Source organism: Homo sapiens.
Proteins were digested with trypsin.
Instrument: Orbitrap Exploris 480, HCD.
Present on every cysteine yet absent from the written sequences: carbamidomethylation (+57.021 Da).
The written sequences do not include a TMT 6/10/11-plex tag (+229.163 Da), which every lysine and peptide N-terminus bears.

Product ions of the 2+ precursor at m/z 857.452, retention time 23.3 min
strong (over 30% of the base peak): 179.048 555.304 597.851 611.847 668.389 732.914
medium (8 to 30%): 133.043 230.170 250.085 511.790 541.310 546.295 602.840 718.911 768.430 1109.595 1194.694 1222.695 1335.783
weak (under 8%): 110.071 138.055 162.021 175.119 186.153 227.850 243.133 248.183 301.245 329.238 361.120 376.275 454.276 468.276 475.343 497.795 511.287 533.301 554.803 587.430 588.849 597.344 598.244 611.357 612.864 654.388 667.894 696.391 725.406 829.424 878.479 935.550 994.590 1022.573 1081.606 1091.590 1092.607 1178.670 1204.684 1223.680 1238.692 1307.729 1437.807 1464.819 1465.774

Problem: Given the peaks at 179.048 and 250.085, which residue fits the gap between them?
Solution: The spacing of 71.037 matches alanine (A), whose residue mass is 71.037.

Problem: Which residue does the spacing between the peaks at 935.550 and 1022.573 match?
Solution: The spacing comes out at 87.023. That corresponds to serine (S), residue mass 87.032.

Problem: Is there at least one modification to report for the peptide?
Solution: Negative.

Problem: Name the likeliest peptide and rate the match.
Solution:
- KCSTSSLLEAC, probability 0.99

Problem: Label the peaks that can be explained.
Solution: 133.043 = Imm-C(cam), 179.048 = y1+, 230.170 = tag ion, 243.133 = int(LE), 250.085 = y2+, 361.120 = y3-H2O+, 511.790 = b5++, 546.295 = b6-H2O++, 555.304 = b6++, 587.430 = b1+, 602.840 = b7-H2O++, 611.847 = b7++, 668.389 = b8++, 732.914 = b9++, 768.430 = b10++, 935.550 = b4+, 1022.573 = b5+, 1081.606 = a6+, 1091.590 = b6-H2O+, 1109.595 = b6+, 1194.694 = a7+, 1204.684 = b7-H2O+, 1222.695 = b7+, 1335.783 = b8+, 1464.819 = b9+

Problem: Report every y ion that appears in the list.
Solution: y1 and y2.

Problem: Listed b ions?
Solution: b1, b4, b5, b6, b7, b8, b9 and b10.

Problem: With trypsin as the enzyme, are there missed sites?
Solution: Yes, 1: after K1.

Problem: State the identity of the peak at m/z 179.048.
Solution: The signal at m/z 179.048 corresponds to y1+, namely the last residue (C), charge 1+.